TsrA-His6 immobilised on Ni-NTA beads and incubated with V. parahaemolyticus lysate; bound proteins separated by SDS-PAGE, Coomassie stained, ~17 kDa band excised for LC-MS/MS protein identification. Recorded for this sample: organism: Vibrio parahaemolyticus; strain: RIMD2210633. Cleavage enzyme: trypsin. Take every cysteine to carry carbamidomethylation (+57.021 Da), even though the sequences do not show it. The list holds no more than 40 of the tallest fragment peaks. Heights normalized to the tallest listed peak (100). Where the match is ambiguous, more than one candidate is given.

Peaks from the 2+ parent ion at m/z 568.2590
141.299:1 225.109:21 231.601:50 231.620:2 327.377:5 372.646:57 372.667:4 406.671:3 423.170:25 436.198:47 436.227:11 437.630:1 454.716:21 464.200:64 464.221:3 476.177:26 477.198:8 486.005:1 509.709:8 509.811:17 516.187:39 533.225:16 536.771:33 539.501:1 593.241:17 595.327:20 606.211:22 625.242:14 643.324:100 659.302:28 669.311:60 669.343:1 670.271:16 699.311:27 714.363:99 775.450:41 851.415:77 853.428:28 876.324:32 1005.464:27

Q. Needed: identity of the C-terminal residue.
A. Lysine, symbol K.

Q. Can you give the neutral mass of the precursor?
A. 1134.503 Da, which is the difference m/z − 1.00728 multiplied by 2.

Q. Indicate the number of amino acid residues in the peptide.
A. The peptide has 9 residues.

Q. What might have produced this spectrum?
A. M[+15.9949]HHAMHDLK, probability 0.85; else another sequence or form, probability 0.15

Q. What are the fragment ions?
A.
643.324: y5
714.363: y6
851.415: y7
876.324: b7

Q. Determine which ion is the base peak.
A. That peak, m/z 643.324, is y5: the last 5 residues (MHDLK), charge 1+.